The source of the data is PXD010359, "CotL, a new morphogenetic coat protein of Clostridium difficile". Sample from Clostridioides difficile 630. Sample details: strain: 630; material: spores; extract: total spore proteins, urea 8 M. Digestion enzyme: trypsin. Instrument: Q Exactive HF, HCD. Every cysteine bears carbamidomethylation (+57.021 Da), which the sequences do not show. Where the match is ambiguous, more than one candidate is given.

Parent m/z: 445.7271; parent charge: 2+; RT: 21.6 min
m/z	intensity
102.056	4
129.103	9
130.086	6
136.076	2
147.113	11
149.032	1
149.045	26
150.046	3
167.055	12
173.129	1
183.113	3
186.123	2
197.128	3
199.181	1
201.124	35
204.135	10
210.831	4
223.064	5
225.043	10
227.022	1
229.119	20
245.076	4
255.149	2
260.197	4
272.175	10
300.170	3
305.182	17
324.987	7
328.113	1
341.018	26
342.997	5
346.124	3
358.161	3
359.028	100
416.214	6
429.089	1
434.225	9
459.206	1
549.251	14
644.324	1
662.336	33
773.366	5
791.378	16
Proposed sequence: VEIDETGK (confidence 99%)
Modifications: none; Elemental formula: C37H63N9O16; Calculated monoisotopic mass: 889.4393 Da; Precursor mass error: +0.4 ppm; Matched intensity: 48%; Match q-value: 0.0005; Protein match: DNA-directed RNA polymerase subunit beta' (rpoC, Q18CF3); Species: Clostridioides difficile
Identified fragments: 102.056 imm. E; 129.103 y1-H2O; 130.086 y1-NH3; 147.113 y1; 186.123 y2-H2O; 201.124 a2; 204.135 y2; 229.119 b2; 245.076 internal-DE; 305.182 y3; 328.113 internal-DET-H2O; 346.124 internal-DET; 358.161 internal-EID; 416.214 y4-H2O; 434.225 y4; 459.206 internal-IDET; 549.251 y5; 644.324 y6-H2O; 662.336 y6; 773.366 y7-H2O; 791.378 y7